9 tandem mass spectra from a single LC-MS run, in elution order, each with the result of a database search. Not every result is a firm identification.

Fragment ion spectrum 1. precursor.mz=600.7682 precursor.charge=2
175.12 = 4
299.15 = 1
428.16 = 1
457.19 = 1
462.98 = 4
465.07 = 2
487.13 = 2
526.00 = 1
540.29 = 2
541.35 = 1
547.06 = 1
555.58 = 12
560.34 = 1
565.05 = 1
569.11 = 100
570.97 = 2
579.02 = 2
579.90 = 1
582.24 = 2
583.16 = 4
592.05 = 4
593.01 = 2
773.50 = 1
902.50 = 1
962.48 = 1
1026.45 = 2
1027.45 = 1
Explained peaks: [(175.12, "y1 +R"), (299.15, "b2 +M[+15.9949]E[+21.9819]"), (428.16, "b3 +E"), (1026.45, "b8"), (592.05, "prec-H2O²⁺"), (1027.45, "b8 13C")]
Best hit: M[+15.9949]EEQTQQIR and a sodium ion in place of a proton (+21.982 Da), position not fixed by the fragments (0.40)
Measured neutral mass: 1199.522 Da

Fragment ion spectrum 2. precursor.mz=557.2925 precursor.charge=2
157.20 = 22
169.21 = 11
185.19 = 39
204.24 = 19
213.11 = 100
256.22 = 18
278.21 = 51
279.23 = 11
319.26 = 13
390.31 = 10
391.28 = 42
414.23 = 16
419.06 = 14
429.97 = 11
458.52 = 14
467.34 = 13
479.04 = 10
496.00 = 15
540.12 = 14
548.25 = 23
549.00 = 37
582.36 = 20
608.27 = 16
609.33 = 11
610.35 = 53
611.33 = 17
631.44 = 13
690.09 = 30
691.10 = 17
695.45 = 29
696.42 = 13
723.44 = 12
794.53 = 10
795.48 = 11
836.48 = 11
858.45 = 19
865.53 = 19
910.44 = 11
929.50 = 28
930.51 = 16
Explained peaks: [(582.36, "y4"), (695.45, "y5 +L"), (858.45, "y6 +Y"), (429.97, "y6²⁺"), (929.50, "y7 +A"), (185.19, "b2 +LA"), (256.22, "b3 +A"), (157.20, "a2 or y1-H2O"), (548.25, "prec-H2O²⁺"), (696.42, "y5 13C"), (930.51, "y7 13C")]
Best hit: LAAYLM[+31.9898]LMR (0.65); alternatively LAAYLMLM[+31.9898]R (0.20)
Same sequence; the site is what is uncertain.
Measured neutral mass: 1112.570 Da

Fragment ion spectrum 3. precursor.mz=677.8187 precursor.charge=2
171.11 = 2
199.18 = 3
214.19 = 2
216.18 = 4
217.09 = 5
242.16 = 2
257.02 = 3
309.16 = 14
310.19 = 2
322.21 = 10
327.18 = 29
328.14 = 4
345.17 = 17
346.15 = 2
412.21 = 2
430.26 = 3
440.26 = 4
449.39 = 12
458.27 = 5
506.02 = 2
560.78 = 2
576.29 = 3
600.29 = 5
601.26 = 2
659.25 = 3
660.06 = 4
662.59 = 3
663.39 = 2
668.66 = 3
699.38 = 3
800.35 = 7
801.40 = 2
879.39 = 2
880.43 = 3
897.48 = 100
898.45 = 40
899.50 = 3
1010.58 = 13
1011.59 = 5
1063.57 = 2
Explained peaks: [(322.21, "y2 +FR"), (600.29, "y4 +M[+31.9898]D"), (699.38, "y5 +V"), (800.35, "y6 +T"), (897.48, "y7 +P"), (449.39, "y7²⁺"), (1010.58, "y8 +L"), (506.02, "y8²⁺"), (217.09, "b2 +ES"), (345.17, "b3 +Q"), (458.27, "b4 +L"), (879.39, "y7-H2O"), (880.43, "y7-NH3"), (199.18, "b2-H2O"), (327.18, "b3-H2O"), (440.26, "b4-H2O"), (430.26, "a4"), (601.26, "y4 13C"), (801.40, "y6 13C"), (898.45, "y7 13C"), (1011.59, "y8 13C")]
Best hit: ESQLPTVM[+31.9898]DFR (0.90)
Mods: dioxidation on M8; Precursor error: -0.5 ppm; Matched intensity: 81%; Measured neutral mass: 1353.623 Da; Order not shown by the fragments: E1-S2, M8-D9, F10-R11

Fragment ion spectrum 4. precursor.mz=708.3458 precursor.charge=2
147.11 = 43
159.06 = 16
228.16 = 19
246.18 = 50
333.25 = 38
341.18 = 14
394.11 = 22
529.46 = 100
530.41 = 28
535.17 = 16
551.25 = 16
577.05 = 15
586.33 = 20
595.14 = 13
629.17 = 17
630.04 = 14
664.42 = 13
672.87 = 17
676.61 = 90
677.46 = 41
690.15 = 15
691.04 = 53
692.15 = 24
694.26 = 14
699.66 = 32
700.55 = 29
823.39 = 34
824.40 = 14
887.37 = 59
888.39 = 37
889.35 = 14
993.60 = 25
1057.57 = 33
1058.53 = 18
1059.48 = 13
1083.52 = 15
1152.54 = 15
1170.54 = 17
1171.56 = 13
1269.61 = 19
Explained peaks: [(147.11, "y1 +K"), (333.25, "y3 +SV"), (1057.57, "y9"), (159.06, "b2 +SA"), (887.37, "b8"), (1083.52, "b10 +PV"), (1269.61, "b12 +SV"), (577.05, "y10-H2O²⁺"), (341.18, "b4-H2O"), (1152.54, "b11-H2O"), (228.16, "b3-H2O or y2-H2O"), (246.18, "y2 or b3"), (529.46, "y5 or y9²⁺"), (1170.54, "b11 or y10"), (699.66, "prec-H2O²⁺"), (888.39, "b8 13C"), (1058.53, "y9 13C")]
Best hit: SASLPM[+15.9949]FDPVSVK plus a sodium ion in place of a proton (+21.982 Da), site not determined (0.85); alternatively SASLP[+15.9949]MFDPVSVK with a sodium ion in place of a proton (+21.982 Da) (unlocalised) (0.05)
Same sequence; the site is what is uncertain.
Measured neutral mass: 1414.677 Da

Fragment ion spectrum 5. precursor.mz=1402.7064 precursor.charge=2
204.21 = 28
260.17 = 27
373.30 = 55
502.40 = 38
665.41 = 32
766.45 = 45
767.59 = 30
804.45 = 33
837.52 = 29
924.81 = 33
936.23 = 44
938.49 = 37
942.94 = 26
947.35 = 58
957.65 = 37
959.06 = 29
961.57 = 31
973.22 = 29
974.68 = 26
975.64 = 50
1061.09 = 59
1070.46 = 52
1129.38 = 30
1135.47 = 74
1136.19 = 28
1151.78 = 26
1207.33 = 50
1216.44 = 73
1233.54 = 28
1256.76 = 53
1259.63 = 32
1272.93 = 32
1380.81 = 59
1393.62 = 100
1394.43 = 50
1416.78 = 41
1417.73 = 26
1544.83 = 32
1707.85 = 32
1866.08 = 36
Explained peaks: [(260.17, "y2 +LK"), (373.30, "y3 +L"), (502.40, "y4 +E"), (665.41, "y5 +Y"), (766.45, "y6 +T"), (837.52, "y7 +A"), (938.49, "y8 +T"), (1259.63, "y11 +YSA"), (1135.47, "y20²⁺"), (804.45, "b6"), (1416.78, "b12"), (1544.83, "b13 +Q"), (1707.85, "b14 +Y"), (1151.78, "b20²⁺"), (1272.93, "b22²⁺ +EL"), (942.94, "y17-H2O²⁺"), (974.68, "a8"), (1393.62, "prec-H2O²⁺"), (1417.73, "b12 13C")]
Best hit: YELELRPTGEVEQYSATATYELLK isolated at M+1 (0.99)
Mods: none; Matched intensity: 46%; Measured neutral mass: 2803.398 Da (M+1 peak); Order not shown by the fragments: Y1-E4, L5-R6, P7-E12, S15-A16, L23-K24

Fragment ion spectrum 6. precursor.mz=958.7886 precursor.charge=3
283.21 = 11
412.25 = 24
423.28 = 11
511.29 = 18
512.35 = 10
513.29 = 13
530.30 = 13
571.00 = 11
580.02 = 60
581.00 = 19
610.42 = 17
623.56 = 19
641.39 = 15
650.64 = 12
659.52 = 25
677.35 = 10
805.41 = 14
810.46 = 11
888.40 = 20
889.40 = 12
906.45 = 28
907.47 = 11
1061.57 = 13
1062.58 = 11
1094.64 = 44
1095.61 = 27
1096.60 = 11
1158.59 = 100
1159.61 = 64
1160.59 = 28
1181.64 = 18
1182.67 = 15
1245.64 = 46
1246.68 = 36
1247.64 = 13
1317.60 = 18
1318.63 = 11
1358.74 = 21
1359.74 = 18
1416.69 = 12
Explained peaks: [(423.28, "y3 +TFR"), (1061.57, "y9"), (1158.59, "y10 +P"), (580.02, "y10²⁺"), (1245.64, "y11 +S"), (623.56, "y11²⁺"), (1358.74, "y12 +L"), (677.35, "b6"), (805.41, "b7 +Q"), (906.45, "b8 +T"), (1317.60, "b12"), (659.52, "b12²⁺"), (1416.69, "b13 +V"), (530.30, "b5-H2O"), (888.40, "b8-H2O"), (1062.58, "y9 13C"), (1159.61, "y10 13C"), (1246.68, "y11 13C"), (1318.63, "b12 13C"), (1359.74, "y12 13C")]
Best hit: ETTDTEQTPGQEVVLSPGTFM[+15.9949]SVTFR isolated at M+1 (0.65); alternatively ETTDTEQTPGQEVVLSPGSFM[+15.9949]SITFR isolated at M+1 (0.15); alternatively ETTDTEQTPGQEVVLSP[+15.9949]GTFMSVTFR isolated at M+1 (0.05)
Measured neutral mass: 2873.344 Da (M+1 peak)

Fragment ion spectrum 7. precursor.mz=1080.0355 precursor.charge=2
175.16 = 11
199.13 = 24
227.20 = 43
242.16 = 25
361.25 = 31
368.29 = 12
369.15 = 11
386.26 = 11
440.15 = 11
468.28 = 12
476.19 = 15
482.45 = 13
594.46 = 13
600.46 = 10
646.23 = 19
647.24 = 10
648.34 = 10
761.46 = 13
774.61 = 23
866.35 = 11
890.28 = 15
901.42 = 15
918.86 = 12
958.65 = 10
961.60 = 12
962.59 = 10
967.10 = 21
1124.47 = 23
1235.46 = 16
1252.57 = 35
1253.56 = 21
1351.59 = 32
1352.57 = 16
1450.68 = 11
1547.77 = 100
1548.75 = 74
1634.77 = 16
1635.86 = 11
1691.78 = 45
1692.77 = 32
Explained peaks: [(175.16, "y1 +R"), (361.25, "y3 +GE"), (476.19, "y4 +D"), (646.23, "y6 +AV"), (761.46, "y7 +D"), (890.28, "y8 +E"), (961.60, "y9 +A"), (1124.47, "y10 +M[+31.9898]"), (1252.57, "y11 +Q"), (1351.59, "y12 +V"), (1450.68, "y13 +V"), (1547.77, "y14 +P"), (774.61, "y14²⁺"), (1634.77, "y15 +S"), (1691.78, "y16 +G"), (967.10, "y18²⁺ +LQ"), (227.20, "b2 +II"), (468.28, "b4 +LQ"), (1235.46, "y11-NH3"), (901.42, "y17-H2O²⁺"), (594.46, "b6-H2O"), (199.13, "a2"), (647.24, "y6 13C"), (1253.56, "y11 13C"), (1352.57, "y12 13C"), (1548.75, "y14 13C"), (1635.86, "y15 13C"), (1692.77, "y16 13C")]
Best hit: IILQGSPVVQM[+31.9898]AEDAVDGER (0.90)
Mods: dioxidation on M11; Precursor error: -0.5 ppm; Matched intensity: 83%; Measured neutral mass: 2158.056 Da; Order not shown by the fragments: L3-Q4, A15-V16, G18-E19

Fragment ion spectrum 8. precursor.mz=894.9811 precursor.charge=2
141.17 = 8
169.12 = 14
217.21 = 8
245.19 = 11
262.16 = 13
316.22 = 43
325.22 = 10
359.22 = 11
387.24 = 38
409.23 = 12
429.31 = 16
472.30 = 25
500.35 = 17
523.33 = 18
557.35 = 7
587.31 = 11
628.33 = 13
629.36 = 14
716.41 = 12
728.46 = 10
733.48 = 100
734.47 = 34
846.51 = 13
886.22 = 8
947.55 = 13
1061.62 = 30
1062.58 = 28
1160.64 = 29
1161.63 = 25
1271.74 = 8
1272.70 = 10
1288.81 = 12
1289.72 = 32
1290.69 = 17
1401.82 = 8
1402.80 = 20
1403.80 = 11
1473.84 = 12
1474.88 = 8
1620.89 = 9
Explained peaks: [(262.16, "y2 +DK"), (409.23, "y3 +F"), (523.33, "y4 +N"), (733.48, "y6 +PL"), (846.51, "y7 +L"), (947.55, "y8 +T"), (1061.62, "y9 +N"), (1160.64, "y10 +V"), (1289.72, "y11 +Q[+0.9840]"), (1402.80, "y12 +L"), (1473.84, "y13 +A"), (1620.89, "y14 +F"), (169.12, "b2 +AP"), (316.22, "b3 +F"), (387.24, "b4 +A"), (500.35, "b5 +L"), (629.36, "b6 +Q[+0.9840]"), (728.46, "b7 +V"), (245.19, "y2-NH3"), (716.41, "y6-NH3"), (1271.74, "y11-H2O"), (1272.70, "y11-NH3"), (141.17, "a2"), (359.22, "a4"), (472.30, "a5"), (886.22, "prec-H2O²⁺"), (734.47, "y6 13C"), (1161.63, "y10 13C"), (1290.69, "y11 13C"), (1403.80, "y12 13C"), (1474.88, "y13 13C")]
Best hit: APFALQ[+0.9840]VNTLPLNFDK (0.70); alternatively APFALQVN[+0.9840]TLPLNFDK (0.25)
Same sequence; the site is what is uncertain.
Measured neutral mass: 1787.948 Da

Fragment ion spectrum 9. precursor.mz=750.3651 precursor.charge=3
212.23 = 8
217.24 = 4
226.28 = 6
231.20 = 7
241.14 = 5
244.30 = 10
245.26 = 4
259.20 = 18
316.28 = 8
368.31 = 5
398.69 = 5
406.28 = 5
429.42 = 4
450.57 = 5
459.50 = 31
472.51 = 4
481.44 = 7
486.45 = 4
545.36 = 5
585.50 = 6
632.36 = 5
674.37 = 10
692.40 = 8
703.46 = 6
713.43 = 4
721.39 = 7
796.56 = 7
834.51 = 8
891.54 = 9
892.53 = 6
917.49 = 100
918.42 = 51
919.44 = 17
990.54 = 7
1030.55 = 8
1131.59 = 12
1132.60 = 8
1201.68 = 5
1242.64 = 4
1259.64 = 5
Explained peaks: [(244.30, "y2 +PK"), (692.40, "y6"), (917.49, "y8 +PQ"), (459.50, "y8²⁺"), (1030.55, "y9 +L"), (1131.59, "y10 +T"), (1259.64, "y11 +Q"), (259.20, "b2 +EE"), (406.28, "b3 +F"), (721.39, "b6 +PFA"), (834.51, "b7 +L"), (891.54, "b8 +G"), (990.54, "b9 +V"), (226.28, "y2-H2O"), (674.37, "y6-H2O"), (1242.64, "y11-NH3"), (241.14, "b2-H2O"), (632.36, "b5-H2O"), (703.46, "b6-H2O"), (1201.68, "b11-H2O"), (231.20, "a2"), (892.53, "b8 13C"), (918.42, "y8 13C"), (1132.60, "y10 13C")]
Best hit: EEFPFALGVQTLPQTCDEPK (0.99)
Mods: none; Precursor error: +0.6 ppm; Matched intensity: 78%; Measured neutral mass: 2248.073 Da; Order not shown by the fragments: P4-A6, P13-Q14, T15-E18, P19-K20

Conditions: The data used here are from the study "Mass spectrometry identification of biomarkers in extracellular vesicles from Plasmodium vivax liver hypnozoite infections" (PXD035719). Plasma EVs isolated by size-exclusion chromatography, digested with PreOmics kit, analysed on EASY-nLC 1200 with Orbitrap Fusion Lumos, DDA, 90 min gradient. For digestion, trypsin was used. The peptide ions were fragmented by HCD; the mass spectrometer was Orbitrap Fusion Lumos. The fragment scans are low resolution (about ±0.5 m/z).